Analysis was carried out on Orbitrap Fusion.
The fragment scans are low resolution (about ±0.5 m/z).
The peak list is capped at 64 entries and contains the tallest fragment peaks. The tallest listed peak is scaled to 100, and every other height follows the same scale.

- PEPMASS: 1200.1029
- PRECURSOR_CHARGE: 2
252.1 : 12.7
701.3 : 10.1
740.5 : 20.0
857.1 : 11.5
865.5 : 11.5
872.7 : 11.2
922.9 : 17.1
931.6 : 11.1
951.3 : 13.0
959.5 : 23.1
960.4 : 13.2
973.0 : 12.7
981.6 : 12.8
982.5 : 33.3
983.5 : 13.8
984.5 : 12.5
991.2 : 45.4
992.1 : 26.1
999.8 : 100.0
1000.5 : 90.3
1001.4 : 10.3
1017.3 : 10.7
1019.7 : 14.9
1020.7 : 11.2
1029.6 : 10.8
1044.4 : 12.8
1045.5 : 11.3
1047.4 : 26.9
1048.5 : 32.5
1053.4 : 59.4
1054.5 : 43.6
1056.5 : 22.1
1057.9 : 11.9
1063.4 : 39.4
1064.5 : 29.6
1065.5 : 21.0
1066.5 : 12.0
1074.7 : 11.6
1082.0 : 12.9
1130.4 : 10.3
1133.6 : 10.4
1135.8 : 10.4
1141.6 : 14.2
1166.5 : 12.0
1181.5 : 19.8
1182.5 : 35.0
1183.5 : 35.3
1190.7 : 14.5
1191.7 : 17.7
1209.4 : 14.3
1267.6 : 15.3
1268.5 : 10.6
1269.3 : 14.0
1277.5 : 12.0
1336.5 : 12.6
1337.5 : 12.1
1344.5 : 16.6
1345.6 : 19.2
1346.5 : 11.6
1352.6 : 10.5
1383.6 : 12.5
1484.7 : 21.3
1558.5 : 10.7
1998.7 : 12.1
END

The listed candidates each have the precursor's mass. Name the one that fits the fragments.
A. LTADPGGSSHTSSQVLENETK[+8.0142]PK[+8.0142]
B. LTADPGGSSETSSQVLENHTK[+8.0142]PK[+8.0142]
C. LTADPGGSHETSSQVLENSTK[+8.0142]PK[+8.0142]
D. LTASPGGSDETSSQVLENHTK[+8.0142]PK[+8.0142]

Choose B, LTADPGGSSETSSQVLENHTK[+8.0142]PK[+8.0142]. b and y ions matched to peaks: 7 for A, 14 for B, 8 for C and 10 for D.

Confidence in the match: confident, 99%
Ion assignments: 252.1: y2, 740.5: y6, 922.9: y17(2+), 951.3: y18(2+), 982.5: y8, 983.5: y8+i, 991.2: y19-H2O(2+), 999.8: y19(2+), 1048.5: y20-H2O(2+), 1074.7: b21(2+), 1209.4: y10, 1383.6: y12, 1484.7: y13, 1998.7: y19